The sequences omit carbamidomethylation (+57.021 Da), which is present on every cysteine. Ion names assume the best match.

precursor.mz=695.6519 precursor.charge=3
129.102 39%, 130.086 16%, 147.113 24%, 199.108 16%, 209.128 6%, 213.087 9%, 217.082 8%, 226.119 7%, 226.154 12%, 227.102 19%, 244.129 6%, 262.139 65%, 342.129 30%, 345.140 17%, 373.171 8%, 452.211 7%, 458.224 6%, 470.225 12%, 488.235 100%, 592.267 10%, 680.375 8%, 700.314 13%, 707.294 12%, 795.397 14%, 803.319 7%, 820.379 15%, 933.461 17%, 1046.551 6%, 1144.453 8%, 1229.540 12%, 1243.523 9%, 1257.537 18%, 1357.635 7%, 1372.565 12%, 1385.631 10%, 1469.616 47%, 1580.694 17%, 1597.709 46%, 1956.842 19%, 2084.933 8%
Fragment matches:
m/z 147.113: y1 +K
m/z 262.139: y2 +D
m/z 488.235: y4 +PE
m/z 700.314: y6 +PD
m/z 1956.842: y16
m/z 226.154: b2 +KP
m/z 470.225: b4 +ED
m/z 803.319: b6 +W(diox)D
m/z 1385.631: b11
m/z 1597.709: b13 +PD
m/z 129.102: y1-H2O
m/z 130.086: y1-NH3
m/z 244.129: y2-H2O
m/z 373.171: y3-H2O
m/z 209.128: b2-NH3
m/z 452.211: b4-H2O
m/z 227.102: b4-NH3^2
m/z 1580.694: b13-NH3
m/z 1357.635: a11
m/z 2084.933: parent
m/z 199.108: internal PT
m/z 213.087: internal PD
m/z 342.129: internal PED
Top candidate: KPEDW(diox)DDRPTIPDPEDK [probable]
Monoisotopic mass: 2083.9334 Da | Precursor error: +0.2 ppm | Explained intensity: 69% | Backbone bonds with an ion: 8 of 16 | Residues whose order the peaks leave open: E3-D4, W5-D6, D7-I11, P12-D13, P14-E15

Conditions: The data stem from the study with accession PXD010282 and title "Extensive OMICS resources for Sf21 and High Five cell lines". Species listed for the study: Spodoptera frugiperda and Trichoplusia ni. Experimental condition: strain: Sf21; material: cells; extract: tryptic peptides, high pH reversed-phase prefractionated; method: MaxQuant Andromeda peak list, HCD FTMS. The protease used was trypsin. Fragment peaks have been charge-reduced to 1+ wherever their charge could be determined.